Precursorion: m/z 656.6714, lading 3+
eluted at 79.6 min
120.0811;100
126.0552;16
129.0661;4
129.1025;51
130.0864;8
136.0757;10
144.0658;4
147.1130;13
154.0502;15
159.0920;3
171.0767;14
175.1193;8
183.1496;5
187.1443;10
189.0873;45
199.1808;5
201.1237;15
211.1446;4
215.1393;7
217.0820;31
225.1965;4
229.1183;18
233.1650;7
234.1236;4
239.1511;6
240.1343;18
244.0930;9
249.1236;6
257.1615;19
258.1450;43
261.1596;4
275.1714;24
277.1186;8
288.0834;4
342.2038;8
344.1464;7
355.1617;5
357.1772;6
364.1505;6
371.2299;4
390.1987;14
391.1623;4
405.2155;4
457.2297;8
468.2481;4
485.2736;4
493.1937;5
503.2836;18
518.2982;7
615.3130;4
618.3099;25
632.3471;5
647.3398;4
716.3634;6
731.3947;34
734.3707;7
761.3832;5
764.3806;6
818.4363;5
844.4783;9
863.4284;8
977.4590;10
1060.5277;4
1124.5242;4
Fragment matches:
120.0811,F immonium
129.1025,y1-H2O
130.0864,y1-NH3
147.1130,y1
189.0873,a2
201.1237,internal LD-CO
217.0820,b2
229.1183,internal LD
233.1650,internal FL-CO
244.0930,internal EN
249.1236,internal EF-CO
257.1615,y2-H2O
258.1450,y2-NH3
261.1596,internal FL
275.1714,y2
277.1186,internal EF
342.2038,internal LLD
344.1464,internal DLD
357.1772,internal IEN
364.1505,b3
371.2299,internal EKI
390.1987,y3
391.1623,internal ENF
405.2155,internal FEK
457.2297,internal LDLD
485.2736,y4-H2O
493.1937,b4
503.2836,y4
518.2982,internal FEKI
618.3099,y5
716.3634,b6-H2O
731.3947,y6
734.3707,b6
844.4783,y7
977.4590,b8
1124.5242,b9
Sequence: SEFEKIENFLLDLDQK
Confidence: confident, 99%
Could also be: none found
Modifications: none
Explained intensity: 76%
Bond coverage: 12 of 15
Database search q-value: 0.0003
Protein match: TPM domain-containing protein (TDE_0956, Q73P43)
Protein positions: 45-60
Measured neutral mass: 1966.992 Da

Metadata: The sample was prepared from Treponema denticola ATCC 35405. Conditions of this sample: strain: ATCC 35405. Enzyme: trypsin. Measured on Q Exactive (HCD).